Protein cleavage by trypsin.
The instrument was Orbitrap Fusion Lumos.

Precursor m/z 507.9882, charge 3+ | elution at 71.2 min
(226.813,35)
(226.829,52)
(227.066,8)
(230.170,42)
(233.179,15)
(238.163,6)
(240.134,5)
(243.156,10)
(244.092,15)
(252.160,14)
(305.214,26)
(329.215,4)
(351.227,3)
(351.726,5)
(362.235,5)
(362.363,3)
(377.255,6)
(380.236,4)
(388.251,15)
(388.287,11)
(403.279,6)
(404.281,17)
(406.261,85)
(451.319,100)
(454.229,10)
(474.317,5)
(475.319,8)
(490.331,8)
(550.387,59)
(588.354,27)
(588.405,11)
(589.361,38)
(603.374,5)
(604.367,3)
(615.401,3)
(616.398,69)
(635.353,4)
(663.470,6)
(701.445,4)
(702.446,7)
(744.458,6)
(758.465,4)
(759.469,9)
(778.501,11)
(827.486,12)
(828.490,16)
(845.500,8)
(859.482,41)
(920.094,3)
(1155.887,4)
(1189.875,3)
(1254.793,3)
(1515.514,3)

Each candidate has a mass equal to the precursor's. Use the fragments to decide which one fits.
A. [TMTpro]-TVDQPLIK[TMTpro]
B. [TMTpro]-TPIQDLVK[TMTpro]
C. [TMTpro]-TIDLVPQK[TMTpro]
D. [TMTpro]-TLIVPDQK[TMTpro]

Choice B ([TMTpro]-TPIQDLVK[TMTpro]).

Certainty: 99%
Assignments:
  451.319 y1
  550.387 y2
  663.470 y3
  778.501 y4
  406.261 b1
  616.398 b3
  744.458 b4
  859.482 b5
  475.319 a2
  588.405 a3
  244.092 internal QD
  454.229 internal PIQD
  305.214 intact tag